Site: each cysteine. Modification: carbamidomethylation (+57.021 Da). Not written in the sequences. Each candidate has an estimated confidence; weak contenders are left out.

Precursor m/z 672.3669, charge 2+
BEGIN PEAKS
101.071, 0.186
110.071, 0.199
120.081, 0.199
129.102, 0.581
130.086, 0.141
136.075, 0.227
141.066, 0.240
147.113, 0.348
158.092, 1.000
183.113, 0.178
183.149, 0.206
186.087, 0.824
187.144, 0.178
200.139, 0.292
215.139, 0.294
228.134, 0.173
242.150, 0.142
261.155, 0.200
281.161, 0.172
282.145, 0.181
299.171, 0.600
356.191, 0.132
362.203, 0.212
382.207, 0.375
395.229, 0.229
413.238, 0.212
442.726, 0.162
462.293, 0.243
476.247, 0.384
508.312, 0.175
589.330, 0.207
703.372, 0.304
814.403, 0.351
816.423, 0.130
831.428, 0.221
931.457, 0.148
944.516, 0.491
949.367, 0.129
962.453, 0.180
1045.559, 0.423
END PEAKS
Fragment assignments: y(1) (147.113); y(2) (261.155); y(3) (362.203); y(4) (476.247); y(5) (589.330); y(6) (703.372); y(7) (831.428); y(8) (944.516); y(9) (1045.559); b(2) (186.087); b(3) (299.171); y(1)-H2O (129.102); y(1)-NH3 (130.086); y(7)-NH3 (814.403); b(3)-H2O (281.161); b(3)-NH3 (282.145); b(4)-H2O (382.207); a(2) (158.092); internal LT-CO (187.144); internal NL-CO (200.139); internal LT (215.139); internal NL (228.134); internal LQ (242.150); internal LQN (356.191); imm. Q (101.071)
Plausible peptides:
- NALTLQNLNTNK (99%)
Mods: none | Elemental formula: C56H98N18O20 | Theoretical neutral mass: 1342.7205 Da | Precursor error: -0.9 ppm | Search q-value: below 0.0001

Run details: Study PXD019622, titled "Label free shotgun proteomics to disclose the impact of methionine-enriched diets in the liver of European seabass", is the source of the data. The sample was taken from Dicentrarchus labrax. Experimental condition: material: liver; time: 85 days of feeding. Protease used: trypsin. Instrument of acquisition: Q Exactive.